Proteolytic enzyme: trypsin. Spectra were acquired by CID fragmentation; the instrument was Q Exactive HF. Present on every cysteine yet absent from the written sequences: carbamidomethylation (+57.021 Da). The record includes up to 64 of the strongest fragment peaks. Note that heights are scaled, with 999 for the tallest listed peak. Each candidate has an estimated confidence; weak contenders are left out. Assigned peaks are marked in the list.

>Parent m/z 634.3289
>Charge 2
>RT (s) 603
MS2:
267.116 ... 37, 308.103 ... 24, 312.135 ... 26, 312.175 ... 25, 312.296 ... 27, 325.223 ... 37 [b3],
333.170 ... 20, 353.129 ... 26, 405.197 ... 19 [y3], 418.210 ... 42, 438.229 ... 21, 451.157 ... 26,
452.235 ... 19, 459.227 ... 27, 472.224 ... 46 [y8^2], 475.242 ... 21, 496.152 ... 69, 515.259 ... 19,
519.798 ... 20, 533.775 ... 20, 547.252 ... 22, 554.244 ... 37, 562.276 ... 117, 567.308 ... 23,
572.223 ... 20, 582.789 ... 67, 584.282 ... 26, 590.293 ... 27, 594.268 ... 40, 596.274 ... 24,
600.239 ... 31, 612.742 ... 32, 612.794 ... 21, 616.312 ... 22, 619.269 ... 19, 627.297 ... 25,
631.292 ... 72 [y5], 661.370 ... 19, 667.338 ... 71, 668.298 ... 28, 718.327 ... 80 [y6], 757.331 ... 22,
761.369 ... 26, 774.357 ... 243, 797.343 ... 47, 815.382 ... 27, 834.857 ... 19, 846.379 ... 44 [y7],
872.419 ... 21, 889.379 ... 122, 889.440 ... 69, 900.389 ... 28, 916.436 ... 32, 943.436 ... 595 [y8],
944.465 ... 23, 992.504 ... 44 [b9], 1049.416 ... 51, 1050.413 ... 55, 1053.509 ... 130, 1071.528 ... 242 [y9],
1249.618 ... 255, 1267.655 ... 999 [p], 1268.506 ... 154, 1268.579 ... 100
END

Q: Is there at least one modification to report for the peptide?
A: None.

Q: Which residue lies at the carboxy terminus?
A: The residue is lysine (K).

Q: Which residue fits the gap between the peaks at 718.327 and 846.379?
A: Gap: 128.052 | Match: glutamine (Q) | Residue mass: 128.059

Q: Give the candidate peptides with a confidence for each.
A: PVKPQSPEEEK (99%)

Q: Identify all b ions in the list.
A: b3 and b9.